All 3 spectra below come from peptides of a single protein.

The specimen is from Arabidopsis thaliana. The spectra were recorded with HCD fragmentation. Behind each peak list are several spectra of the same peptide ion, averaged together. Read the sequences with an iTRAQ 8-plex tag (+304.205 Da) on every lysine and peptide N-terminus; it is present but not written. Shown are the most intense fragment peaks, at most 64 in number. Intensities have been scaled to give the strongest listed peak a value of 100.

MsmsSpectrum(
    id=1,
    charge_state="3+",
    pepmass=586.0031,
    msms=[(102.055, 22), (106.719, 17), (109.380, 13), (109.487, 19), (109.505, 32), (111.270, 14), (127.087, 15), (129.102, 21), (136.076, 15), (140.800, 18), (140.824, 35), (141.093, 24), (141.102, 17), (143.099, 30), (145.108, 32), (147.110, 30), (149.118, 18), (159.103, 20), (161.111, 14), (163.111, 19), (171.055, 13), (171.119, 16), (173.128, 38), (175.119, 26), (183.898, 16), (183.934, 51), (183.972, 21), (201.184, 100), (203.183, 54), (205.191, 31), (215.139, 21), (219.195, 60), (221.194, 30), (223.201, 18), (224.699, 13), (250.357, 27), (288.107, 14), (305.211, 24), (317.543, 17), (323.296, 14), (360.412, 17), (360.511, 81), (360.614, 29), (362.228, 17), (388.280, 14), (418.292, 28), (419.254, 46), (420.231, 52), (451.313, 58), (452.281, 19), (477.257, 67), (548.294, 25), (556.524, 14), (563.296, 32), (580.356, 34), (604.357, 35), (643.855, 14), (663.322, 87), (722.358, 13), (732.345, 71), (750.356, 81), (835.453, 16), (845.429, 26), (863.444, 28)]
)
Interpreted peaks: immonium E at 102.055, cleaved tag at 305.211, b1 at 362.228, y1 at 451.313, b2 at 477.257, b3 at 548.294, y2 at 580.356, b4 at 663.322, a5 at 722.358, b5-18 at 732.345, b5 at 750.356, b6-18 at 845.429, b6 at 863.444
First choice: GDADSLLSLEK, very strong

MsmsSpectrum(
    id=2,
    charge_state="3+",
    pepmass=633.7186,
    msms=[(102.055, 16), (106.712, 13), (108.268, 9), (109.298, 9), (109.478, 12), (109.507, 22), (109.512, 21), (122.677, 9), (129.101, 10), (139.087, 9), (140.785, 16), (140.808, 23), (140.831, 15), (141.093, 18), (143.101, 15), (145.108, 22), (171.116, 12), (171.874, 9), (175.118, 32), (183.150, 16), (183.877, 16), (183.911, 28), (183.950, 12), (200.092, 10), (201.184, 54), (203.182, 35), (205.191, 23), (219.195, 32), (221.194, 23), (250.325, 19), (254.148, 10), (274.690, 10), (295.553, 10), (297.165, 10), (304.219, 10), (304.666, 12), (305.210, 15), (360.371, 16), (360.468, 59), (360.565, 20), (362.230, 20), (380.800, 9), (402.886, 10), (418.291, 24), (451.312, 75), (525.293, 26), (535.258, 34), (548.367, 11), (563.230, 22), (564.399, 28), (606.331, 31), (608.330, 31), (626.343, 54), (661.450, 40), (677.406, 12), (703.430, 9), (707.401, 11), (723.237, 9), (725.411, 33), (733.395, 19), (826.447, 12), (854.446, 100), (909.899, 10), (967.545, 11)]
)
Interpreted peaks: immonium E at 102.055, cleaved tag at 305.210, b1 at 362.230, y1 at 451.312, b2 at 525.293, y2 at 564.399, b3-18 at 608.330, b3 at 626.343, y3 at 661.450, b4-18 at 707.401, b4 at 725.411, a5 at 826.447, b5 at 854.446, b6 at 967.545
First choice: GYTVELASLPLK, very strong

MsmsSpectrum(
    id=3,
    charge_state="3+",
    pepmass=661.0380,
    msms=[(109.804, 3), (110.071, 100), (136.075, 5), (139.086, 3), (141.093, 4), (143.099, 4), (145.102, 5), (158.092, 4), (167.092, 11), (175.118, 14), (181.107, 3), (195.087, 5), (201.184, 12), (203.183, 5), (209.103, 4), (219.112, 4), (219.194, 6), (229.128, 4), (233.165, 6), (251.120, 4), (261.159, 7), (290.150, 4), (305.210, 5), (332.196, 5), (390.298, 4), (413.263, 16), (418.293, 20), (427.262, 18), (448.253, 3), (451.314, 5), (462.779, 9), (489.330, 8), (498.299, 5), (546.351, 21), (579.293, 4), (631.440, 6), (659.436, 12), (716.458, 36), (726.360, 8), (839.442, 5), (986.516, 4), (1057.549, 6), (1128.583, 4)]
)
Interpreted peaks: immonium H at 110.071, y1-17 at 158.092, internal GH-28 at 167.092, y1 at 175.118, internal HA-28 at 181.107, internal GH at 195.087, internal HA at 209.103, internal AF at 219.112, y2-17 at 229.128, internal FL-28 at 233.165, internal FL at 261.159, y5^2+ at 290.150, cleaved tag at 305.210, internal AFL at 332.196, a1 at 390.298, b1 at 418.293, b6^2+ at 427.262, y4 at 448.253, b7^2+ at 462.779, b2 at 489.330, b8^2+ at 498.299, b3 at 546.351, y5 at 579.293, a4 at 631.440, b4 at 659.436, b5 at 716.458, y6 at 726.360, y7 at 839.442, y8 at 986.516, y9 at 1057.549, y10 at 1128.583
First choice: LAGLGHAAFLFMTTAR, very strong

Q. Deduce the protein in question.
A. Photosynthetic NDH subunit of subcomplex B 1, chloroplastic (PNSB1, Q9S9N6).

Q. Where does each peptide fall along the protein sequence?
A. GYTVELASLPLK (99-110), LAGLGHAAFLFMTTAR (204-219), GDADSLLSLEK (323-333).

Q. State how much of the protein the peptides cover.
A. Sequence coverage: 39/461 residues, 8%.